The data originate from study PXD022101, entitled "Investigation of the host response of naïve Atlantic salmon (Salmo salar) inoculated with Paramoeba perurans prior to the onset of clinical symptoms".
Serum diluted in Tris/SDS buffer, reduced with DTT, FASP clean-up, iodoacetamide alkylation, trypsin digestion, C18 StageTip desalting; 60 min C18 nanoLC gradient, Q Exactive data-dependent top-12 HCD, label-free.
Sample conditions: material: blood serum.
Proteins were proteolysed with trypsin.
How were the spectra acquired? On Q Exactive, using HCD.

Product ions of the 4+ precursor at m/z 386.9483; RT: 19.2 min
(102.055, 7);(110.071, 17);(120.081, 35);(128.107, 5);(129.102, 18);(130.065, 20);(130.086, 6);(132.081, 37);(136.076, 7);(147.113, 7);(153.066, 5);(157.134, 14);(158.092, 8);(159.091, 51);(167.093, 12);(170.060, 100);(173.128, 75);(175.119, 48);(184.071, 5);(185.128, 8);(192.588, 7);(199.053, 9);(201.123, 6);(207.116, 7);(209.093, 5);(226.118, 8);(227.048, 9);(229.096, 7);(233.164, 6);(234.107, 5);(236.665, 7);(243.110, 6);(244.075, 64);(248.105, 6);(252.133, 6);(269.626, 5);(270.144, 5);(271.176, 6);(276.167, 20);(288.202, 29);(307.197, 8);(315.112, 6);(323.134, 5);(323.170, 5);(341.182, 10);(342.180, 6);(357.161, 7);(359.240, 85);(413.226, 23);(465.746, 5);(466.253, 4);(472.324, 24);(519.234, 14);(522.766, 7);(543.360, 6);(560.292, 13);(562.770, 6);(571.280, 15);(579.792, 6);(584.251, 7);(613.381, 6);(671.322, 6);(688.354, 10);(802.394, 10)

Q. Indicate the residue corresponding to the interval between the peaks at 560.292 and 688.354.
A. Spacing 128.062 -> glutamine (Q), residue mass 128.059.

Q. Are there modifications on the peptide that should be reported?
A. Negative.

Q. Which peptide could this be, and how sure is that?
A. WSINNKNQFHTR
Confidence: high

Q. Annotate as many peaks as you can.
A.
* 110.071 = imm. H
* 120.081 = imm. F
* 158.092 = y(1)-NH3
* 159.091 = imm. W
* 175.119 = y(1)
* 207.116 = y(3)++
* 276.167 = y(2)
* 413.226 = y(3)
* 465.746 = y(7)++
* 522.766 = y(8)++
* 560.292 = y(4)
* 571.280 = y(9)-NH3++
* 579.792 = y(9)++
* 671.322 = y(5)-NH3
* 688.354 = y(5)
* 802.394 = y(6)

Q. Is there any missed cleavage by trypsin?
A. Missed cleavage count: 1; located after K6.

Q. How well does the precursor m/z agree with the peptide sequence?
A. The mass error is -0.2 ppm, as the calculated m/z is 386.9484.

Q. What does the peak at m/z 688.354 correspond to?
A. m/z 688.354 = y(5); the last 5 residues (QFHTR), charge 1+.